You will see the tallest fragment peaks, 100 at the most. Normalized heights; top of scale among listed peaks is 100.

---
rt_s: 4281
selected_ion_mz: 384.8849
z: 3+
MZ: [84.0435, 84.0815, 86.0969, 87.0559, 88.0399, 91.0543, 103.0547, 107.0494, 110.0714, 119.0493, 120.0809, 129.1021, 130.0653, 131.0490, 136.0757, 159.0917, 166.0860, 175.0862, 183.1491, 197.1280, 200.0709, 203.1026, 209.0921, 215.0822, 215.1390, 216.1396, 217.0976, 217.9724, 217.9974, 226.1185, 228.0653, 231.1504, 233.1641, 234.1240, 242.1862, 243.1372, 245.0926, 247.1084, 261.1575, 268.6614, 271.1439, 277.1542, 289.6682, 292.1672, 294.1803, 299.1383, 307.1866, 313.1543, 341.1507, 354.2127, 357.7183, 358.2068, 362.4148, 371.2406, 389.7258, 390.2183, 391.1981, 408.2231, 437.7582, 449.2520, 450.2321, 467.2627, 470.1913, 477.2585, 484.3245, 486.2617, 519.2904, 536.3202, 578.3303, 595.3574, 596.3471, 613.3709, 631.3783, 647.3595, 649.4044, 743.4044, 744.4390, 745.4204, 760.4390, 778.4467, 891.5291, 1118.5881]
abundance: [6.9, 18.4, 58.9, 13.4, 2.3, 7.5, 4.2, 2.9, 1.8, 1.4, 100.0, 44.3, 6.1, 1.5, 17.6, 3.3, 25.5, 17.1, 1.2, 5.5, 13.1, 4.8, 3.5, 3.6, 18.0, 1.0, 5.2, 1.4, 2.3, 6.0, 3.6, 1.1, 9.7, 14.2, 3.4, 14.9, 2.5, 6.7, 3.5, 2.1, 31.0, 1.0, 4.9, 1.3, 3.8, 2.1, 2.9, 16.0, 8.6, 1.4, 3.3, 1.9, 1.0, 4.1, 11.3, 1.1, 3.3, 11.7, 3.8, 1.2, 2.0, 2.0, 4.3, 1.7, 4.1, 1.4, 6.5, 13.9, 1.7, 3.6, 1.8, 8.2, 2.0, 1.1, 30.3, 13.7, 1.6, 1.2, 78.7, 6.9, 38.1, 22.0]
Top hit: NFLEIKNKF (high)
Calculated mass: 1151.6339 Da
Share of listed intensity explained: 58%
Bonds covered: 7 of 8
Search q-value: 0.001
Protein match: Chromodomain-helicase-DNA-binding protein 4 (CHD4, Q14839)
Species: Homo sapiens
Order not fixed by the main ion series: N1-F2
Assignments: immonium E-H2O = 84.04, immonium K-NH3 = 84.08, immonium L/I = 86.10, a1 = 87.06, immonium F = 120.08, y1 = 166.09, internal FL-CO = 233.16, a2 = 234.12, internal IK = 242.19, b2-NH3 = 245.09, internal FL = 261.16, y4++ = 268.66, y2-NH3 = 277.15, y2 = 294.18, internal KNK = 371.24, y6++ = 389.73, y3-NH3 = 391.20, y3 = 408.22, y7-NH3++ = 437.76, internal IKNK = 484.32, y4-NH3 = 519.29, y4 = 536.32, y5 = 649.40, b6 = 745.42, y6-H2O = 760.44, y6 = 778.45, y7 = 891.53

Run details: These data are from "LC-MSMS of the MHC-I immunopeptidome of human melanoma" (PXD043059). Sample origin: Homo sapiens. The study maps the MHC class I immunopeptidome of human melanoma to identify tumor antigens for immunotherapy. HLA class I-bound peptides were immunopurified and sequenced by LC-MS/MS, and the peptides were identified against sample-specific databases built from RNA-sequencing. The deposited runs come from several melanoma samples (cell lines or tumor tissues), each injected once or twice, with no treatment groups. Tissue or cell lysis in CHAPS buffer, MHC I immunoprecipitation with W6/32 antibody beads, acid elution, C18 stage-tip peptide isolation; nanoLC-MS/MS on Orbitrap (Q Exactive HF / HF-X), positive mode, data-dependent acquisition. Proteolytic digestion was not part of the sample preparation.